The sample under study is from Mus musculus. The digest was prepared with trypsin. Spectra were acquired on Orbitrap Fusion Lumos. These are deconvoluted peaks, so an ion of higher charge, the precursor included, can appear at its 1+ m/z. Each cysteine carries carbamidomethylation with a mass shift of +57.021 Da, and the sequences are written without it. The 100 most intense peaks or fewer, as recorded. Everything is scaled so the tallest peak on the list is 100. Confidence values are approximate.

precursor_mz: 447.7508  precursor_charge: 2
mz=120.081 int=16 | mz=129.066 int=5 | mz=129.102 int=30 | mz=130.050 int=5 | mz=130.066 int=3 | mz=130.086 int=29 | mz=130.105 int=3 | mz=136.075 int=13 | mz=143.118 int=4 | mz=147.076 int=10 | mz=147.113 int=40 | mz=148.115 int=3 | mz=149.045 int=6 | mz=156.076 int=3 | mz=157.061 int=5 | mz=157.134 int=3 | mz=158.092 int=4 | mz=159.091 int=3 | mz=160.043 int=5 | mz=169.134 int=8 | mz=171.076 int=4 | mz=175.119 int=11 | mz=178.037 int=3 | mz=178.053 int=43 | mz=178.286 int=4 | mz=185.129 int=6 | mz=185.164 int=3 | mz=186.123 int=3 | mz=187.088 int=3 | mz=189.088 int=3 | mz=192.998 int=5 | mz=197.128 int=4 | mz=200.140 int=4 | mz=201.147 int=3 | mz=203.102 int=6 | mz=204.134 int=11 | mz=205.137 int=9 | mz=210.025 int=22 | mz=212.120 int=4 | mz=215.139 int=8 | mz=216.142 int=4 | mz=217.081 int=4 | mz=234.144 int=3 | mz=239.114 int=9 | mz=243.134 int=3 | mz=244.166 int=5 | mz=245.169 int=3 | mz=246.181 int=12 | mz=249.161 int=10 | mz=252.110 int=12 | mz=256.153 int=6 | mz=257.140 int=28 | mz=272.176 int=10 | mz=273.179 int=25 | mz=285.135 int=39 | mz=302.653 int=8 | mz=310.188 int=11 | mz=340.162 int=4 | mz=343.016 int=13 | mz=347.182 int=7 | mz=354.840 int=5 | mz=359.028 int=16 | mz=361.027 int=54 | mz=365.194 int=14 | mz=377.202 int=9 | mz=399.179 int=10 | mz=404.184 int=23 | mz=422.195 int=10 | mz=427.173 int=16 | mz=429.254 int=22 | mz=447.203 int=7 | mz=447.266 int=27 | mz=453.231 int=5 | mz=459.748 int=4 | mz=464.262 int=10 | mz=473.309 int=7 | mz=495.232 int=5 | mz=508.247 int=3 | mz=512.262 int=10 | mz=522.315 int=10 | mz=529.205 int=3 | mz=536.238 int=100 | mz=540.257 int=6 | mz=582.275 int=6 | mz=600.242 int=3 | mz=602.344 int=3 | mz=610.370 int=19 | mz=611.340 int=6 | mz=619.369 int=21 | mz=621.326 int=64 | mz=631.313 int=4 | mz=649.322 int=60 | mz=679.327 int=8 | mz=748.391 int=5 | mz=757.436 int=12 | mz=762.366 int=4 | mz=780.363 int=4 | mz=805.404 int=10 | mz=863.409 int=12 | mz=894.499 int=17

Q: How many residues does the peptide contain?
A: The peptide has 7 residues.

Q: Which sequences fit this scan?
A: HFHNLVK
Certainty: 0.99

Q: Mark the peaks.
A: 147.113 [y1], 246.181 [y2], 473.309 [y4], 610.370 [y5], 757.436 [y6], 285.135 [b2], 422.195 [b3], 536.238 [b4], 649.322 [b5], 748.391 [b6], 129.102 [y1-H2O], 130.086 [y1-NH3], 404.184 [b3-H2O], 631.313 [b5-H2O], 257.140 [a2], 621.326 [a5], 894.499 [prec], 365.194 [int(HNL)], 399.179 [int(FHN)], 464.262 [int(HNLV)], 512.262 [int(FHNL)], 120.081 [immonium F], 148.115 [y1 13C]

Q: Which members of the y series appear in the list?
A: y1, y2, y4, y5 and y6.

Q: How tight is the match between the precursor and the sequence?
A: By calculation the m/z is 447.7509, which means an error of -0.1 ppm.

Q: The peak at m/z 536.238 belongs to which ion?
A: The peak at m/z 536.238 comes from b4, that is, the first 4 residues (HFHN), charge 1+.